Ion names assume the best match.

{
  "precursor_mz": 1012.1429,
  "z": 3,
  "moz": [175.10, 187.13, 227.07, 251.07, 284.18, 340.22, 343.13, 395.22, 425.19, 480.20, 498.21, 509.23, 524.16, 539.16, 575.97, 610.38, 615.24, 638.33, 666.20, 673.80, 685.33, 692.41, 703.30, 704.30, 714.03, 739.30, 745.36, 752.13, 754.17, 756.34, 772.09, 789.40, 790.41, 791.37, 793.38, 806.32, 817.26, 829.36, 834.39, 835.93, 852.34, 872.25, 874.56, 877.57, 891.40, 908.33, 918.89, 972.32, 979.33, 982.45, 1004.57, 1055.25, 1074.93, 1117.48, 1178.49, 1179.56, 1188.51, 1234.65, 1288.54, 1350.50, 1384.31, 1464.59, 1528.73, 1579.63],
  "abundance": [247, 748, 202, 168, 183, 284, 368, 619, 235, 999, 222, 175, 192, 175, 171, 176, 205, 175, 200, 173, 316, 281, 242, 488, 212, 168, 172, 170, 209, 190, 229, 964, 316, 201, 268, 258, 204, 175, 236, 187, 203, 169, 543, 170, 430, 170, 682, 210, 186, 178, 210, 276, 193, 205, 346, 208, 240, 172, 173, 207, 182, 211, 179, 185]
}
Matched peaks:
175.10,y1
187.13,a2
284.18,b3-H2O
343.13,y3
395.22,y7^2
480.20,y4
539.16,b6-H2O
692.41,y6
703.30,y18^3
789.40,y7
790.41,y7+i
1004.57,y9
1117.48,y10
1188.51,y11
1288.54,y22^2
1464.59,y13
Possible sequences:
- TISTGPELESDYYNFEALNTPPDHPAR [90%]
PTMs: none
Molecular formula: C134H196N34O47
Calculated monoisotopic mass: 3033.3992 Da
Precursor mass error: +2.5 ppm
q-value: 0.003
Measured neutral mass: 3033.407 Da
Termini: one end was not made by the enzyme
Order taken from the database: T1-G5, P6-E9, S10-N14, F15-E16, N19-T20, P22-D23, P25-A26

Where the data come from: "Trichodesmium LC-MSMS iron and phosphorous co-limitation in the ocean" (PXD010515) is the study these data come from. The biological source of the sample is Trichodesmium erythraeum IMS101. Recorded for this sample: strain: IMS101. Proteins were subjected to digestion with trypsin. Data acquired on Orbitrap Fusion. Fragments were measured at unit resolution, so match them within 0.5 m/z.